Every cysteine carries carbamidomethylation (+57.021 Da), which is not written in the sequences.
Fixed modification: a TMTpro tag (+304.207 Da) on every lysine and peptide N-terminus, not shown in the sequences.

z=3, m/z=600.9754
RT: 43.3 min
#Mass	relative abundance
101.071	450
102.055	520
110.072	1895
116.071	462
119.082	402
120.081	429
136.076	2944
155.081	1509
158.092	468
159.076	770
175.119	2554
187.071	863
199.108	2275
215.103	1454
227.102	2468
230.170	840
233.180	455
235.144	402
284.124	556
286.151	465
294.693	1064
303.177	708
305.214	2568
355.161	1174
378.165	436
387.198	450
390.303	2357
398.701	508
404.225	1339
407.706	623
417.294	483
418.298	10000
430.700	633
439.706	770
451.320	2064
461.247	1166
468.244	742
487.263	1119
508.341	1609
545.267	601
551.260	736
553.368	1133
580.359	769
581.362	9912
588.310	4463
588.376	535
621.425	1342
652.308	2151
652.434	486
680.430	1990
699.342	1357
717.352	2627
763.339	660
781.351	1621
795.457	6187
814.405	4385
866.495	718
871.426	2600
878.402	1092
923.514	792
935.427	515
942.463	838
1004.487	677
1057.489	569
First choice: LYVDAGPETM[Oxidation]TQR 99%
Modifications: oxidation on M10
Formula: C71[13C]7H126N18[15N]2O26S
Backbone bonds with an ion: 12 of 12
Source protein: Adenylate kinase isoenzyme 1 (AK1, P00568)
Position in protein: 116-128
Measured neutral mass: 1799.904 Da
Residues the ladder does not order: none
Fragment assignments: 175.119 is y(1), 303.177 is y(2), 404.225 is y(3), 551.260 is y(4), 652.308 is y(5), 781.351 is y(6), 878.402 is y(7), 439.706 is y(7)++, 935.427 is y(8), 418.298 is b(1), 581.362 is b(2), 680.430 is b(3), 795.457 is b(4), 866.495 is b(5), 923.514 is b(6), 158.092 is y(1)-NH3, 286.151 is y(2)-NH3, 387.198 is y(3)-NH3, 487.263 is y(4)-CH4SO, 588.310 is y(5)-CH4SO, 717.352 is y(6)-CH4SO, 763.339 is y(6)-H2O, 814.405 is y(7)-CH4SO, 407.706 is y(7)-CH4SO++, 430.700 is y(7)-H2O++, 871.426 is y(8)-CH4SO, 942.463 is y(9)-CH4SO, 1057.489 is y(10)-CH4SO, 390.303 is a(1), 553.368 is a(2), 652.434 is a(3), 155.081 is int. GP, 159.076 is int. DA-CO, 187.071 is int. DA, 199.108 is int. PE-CO, 215.103 is int. VD, 227.102 is int. PE, 284.124 is int. GPE, 355.161 is int. AGPE, 378.165 is int. YVD, 101.071 is Imm-Q, 102.055 is Imm-E, 136.076 is Imm-Y, 305.214 is intact tag

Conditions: The origin of the sample is Homo sapiens. Protease for the digest: trypsin. Mass spectrometer Q Exactive, fragmentation HCD.